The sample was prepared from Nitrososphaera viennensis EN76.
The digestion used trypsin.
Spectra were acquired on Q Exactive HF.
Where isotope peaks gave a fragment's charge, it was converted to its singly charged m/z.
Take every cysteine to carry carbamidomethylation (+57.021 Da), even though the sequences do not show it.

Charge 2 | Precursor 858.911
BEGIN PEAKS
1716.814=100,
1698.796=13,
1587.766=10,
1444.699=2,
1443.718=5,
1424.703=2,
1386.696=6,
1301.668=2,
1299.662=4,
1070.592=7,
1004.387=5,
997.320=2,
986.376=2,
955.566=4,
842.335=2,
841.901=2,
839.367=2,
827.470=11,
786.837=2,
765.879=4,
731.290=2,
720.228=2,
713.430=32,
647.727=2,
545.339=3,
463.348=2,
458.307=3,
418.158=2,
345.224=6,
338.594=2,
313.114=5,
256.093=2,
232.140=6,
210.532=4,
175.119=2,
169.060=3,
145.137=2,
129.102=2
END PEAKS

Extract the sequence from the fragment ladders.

The precursor ion (m/z 858.911, charge 2+) has a neutral mass of 1715.807 Da.

For the y series, read from the C-terminus and start from water plus a proton (19.018):
y1 175.119: +156.101 = R
y2 232.140: +57.021 = G
y3 345.224: +113.084 = L/I
y4 458.307: +113.083 = L/I
y5 545.339: +87.032 = S
y7 713.430: +168.091 = perhaps A + P (order unknown)
y8 827.470: +114.040 = N
y9 955.566: +128.096 = K
y10 1070.592: +115.026 = D
y(n) 1299.662: +229.070 = perhaps D + N (order unknown)
y(n) 1386.696: +87.034 = S
y(n) 1443.718: +57.022 = G
y(n) 1587.766: +144.048 = perhaps G + S (order unknown)
Beyond the last y ion, up to the whole peptide (MH+): 129.05 = possibly E

b ladder, read from the N-terminal end, beginning with a proton (1.007):
b(n) 418.158: +417.151 = a gap, left open
b(n) 1004.387: +586.229 = a gap, left open

Combined: [gap 129.05][gap 144.048]GS[gap 229.070]DKN[gap 168.091]SLLGR. These steps give only the mass of each gap. Mass does not tell L from I, so L stands for either.

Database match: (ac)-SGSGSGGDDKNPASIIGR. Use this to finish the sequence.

(ac)-S weighs 129.043, for the gap of 129.05.
GS weighs 144.053, for the gap of 144.048.
GGD weighs 229.070, for the gap of 229.070.
PA weighs 168.090, for the gap of 168.091.
Its calculated mass is 1715.807 Da, and the precursor gives 1715.807.

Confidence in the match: 0.99
Peak identities: y1 175.119; y2 232.140; y3 345.224; y4 458.307; y5 545.339; y7 713.430; y8 827.470; y9 955.566; y10 1070.592; y13 1299.662; y14 1386.696; y15 1443.718; y16(2+) 765.879; y17 1587.766; b5 418.158; b11 1004.387; b2-H2O 169.060; b3-H2O 256.093; b4-H2O 313.114; b11-H2O 986.376; precursor 1716.814